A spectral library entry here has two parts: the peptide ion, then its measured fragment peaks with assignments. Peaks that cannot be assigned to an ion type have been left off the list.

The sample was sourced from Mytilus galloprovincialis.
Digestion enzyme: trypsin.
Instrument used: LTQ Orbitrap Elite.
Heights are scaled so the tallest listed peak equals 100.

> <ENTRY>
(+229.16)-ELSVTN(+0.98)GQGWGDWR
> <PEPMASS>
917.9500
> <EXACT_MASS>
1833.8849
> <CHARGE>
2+
|m/z|relative abundance|Ion|
|:-:|:-:|:-:|
|1363.591|13|y12|
|1177.493|11|y10|
|1116.577|3|b9|
|1076.452|25|y9|
|961.427|100|y8|
|874.469|23|b6|
|856.461|4|b6-H2O|
|776.349|4|y6|
|759.445|15|b5|
|759.320|3|y6-NH3|
|702.294|3|y5-NH3|
|658.395|18|b4|
|630.397|3|a4|
|559.327|21|b3|
|531.334|4|a3|
|516.221|3|y4-NH3|
|472.296|19|b2|
|444.301|8|a2|
|416.159|3|int(GWGD)|
|361.198|72|y2|
|359.212|26|b1|
|359.136|4|int(WGD)|
|344.172|6|y2-NH3|
|331.217|14|a1|
|230.170|27|whole tag|
|175.119|15|y1|
Certainty: very high, 99%

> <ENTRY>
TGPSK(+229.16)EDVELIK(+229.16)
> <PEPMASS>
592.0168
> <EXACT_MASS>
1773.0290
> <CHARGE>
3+
|m/z|relative abundance|Ion|
|:-:|:-:|:-:|
|944.490|18|b7|
|830.559|16|y5|
|786.420|31|int(PSK(+229.16)ED)|
|731.488|69|y4|
|713.476|15|y4-H2O|
|700.423|12|b5|
|689.372|23|int(SK(+229.16)ED)|
|602.445|58|y3|
|602.338|8|int(K(+229.16)ED)|
|599.370|6|int(GPSK(+229.16))|
|574.343|14|int(SK(+229.16)E)|
|489.361|88|y2|
|376.277|100|y1|
|343.167|5|b4|
|256.131|6|b3|
|238.119|7|b3-H2O|
|230.171|76|whole tag|
|159.077|9|b2|
Certainty: very high, 99%

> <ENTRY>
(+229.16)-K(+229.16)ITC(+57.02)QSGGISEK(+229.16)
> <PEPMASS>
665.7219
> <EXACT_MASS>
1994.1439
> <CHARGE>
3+
|m/z|relative abundance|Ion|
|:-:|:-:|:-:|
|1408.720|23|y11|
|1295.637|34|y10|
|1290.715|31|b8|
|1262.725|8|a8|
|1017.544|19|y8-NH3|
|906.512|78|y7|
|819.480|78|y6|
|801.559|9|b3|
|762.451|28|y5|
|705.431|15|y4|
|700.510|14|b2|
|592.351|94|y3|
|587.428|31|b1|
|505.315|24|y2|
|376.276|44|y1|
|230.170|100|whole tag|
Certainty: very high, 99%